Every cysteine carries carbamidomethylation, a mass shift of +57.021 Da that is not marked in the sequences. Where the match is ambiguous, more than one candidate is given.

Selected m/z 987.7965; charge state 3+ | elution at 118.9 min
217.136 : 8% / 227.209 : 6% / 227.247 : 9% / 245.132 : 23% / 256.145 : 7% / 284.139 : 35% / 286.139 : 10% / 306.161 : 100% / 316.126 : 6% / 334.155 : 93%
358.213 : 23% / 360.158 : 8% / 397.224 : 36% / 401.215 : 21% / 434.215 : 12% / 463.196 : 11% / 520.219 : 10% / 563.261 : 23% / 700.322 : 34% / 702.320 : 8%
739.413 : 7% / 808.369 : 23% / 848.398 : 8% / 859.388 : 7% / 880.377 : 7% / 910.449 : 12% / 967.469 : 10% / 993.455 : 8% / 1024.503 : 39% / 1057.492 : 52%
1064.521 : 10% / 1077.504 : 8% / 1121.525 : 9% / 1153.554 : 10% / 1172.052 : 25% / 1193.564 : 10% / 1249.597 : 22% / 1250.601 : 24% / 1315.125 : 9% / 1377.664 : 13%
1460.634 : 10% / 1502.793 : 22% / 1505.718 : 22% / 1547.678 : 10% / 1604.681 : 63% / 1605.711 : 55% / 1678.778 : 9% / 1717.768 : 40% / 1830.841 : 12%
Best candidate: FWEGVTGAPWLLGSCFEGGPIHEQMR
Posterior probability: 99%
Modifications: only the fixed ones
Theoretical neutral mass: 2960.3738 Da
Intensity explained: 67%
Bond coverage: 19 of 25
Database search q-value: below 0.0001
Taxon: Paracoccus denitrificans
Interpreted peaks:
306.161: y2
434.215: y3
563.261: y4
700.322: y5
910.449: y7
967.469: y8
1024.503: y9
1153.554: y10
1460.634: y12
1547.678: y13
1604.681: y14
1717.768: y15
859.388: y15++
1830.841: y16
1057.492: y18++
1121.525: y20++
1172.052: y21++
334.155: b2
463.196: b3
520.219: b4
848.398: b8
702.320: b6-H2O
256.145: PW-CO internal
284.139: PW internal
286.139: EGV internal
316.126: WE internal
397.224: PWL internal

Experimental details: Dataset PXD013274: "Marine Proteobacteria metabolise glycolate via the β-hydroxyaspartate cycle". The specimen is from Paracoccus denitrificans PD1222. Experimental condition: strain: PD1222; material: cells; time: mid-exponential phase; extract: SDS lysate, tryptic peptides (SP3). Proteolysis: trypsin. Instrument = Q Exactive.